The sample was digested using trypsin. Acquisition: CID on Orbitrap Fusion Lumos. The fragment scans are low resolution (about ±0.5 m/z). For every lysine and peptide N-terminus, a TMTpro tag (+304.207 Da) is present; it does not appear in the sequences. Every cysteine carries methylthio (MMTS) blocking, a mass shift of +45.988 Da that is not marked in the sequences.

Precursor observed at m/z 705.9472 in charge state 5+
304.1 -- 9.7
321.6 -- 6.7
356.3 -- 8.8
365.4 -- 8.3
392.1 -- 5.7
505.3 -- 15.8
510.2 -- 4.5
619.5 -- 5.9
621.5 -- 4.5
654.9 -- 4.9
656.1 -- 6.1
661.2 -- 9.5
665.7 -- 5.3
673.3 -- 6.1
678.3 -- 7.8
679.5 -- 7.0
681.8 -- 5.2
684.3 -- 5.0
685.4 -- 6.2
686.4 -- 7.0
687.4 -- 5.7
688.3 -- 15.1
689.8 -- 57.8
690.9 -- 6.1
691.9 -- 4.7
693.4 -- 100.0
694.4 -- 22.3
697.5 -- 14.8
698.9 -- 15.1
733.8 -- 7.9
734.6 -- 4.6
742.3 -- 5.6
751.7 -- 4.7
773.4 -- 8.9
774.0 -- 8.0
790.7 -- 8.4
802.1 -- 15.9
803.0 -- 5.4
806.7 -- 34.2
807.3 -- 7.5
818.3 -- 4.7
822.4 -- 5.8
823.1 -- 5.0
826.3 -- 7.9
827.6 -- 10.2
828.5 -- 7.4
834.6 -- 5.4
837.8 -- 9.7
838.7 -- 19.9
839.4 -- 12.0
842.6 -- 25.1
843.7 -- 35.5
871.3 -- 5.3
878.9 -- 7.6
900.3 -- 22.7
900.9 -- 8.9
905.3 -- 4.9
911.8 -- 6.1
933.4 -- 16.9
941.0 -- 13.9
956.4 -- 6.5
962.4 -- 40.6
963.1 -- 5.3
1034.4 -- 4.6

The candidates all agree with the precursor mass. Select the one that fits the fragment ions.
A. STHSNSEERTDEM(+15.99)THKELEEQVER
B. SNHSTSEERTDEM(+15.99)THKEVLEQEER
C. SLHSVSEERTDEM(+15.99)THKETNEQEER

It's C: SLHSVSEERTDEM(+15.99)THKETNEQEER. The number of matched b and y ions is 6 for A, 7 for B and 21 for C.

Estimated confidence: 99%
Interpreted peaks: 304.1: y2, 905.3: y7, 1034.4: y8, 661.2: y13^3, 900.3: y19^3, 933.4: y20^3, 392.1: b1, 505.3: b2, 365.4: b4^2, 773.4: b11^2, 837.8: b12^2, 673.3: y5-NH3, 962.4: y21^3 or b14^2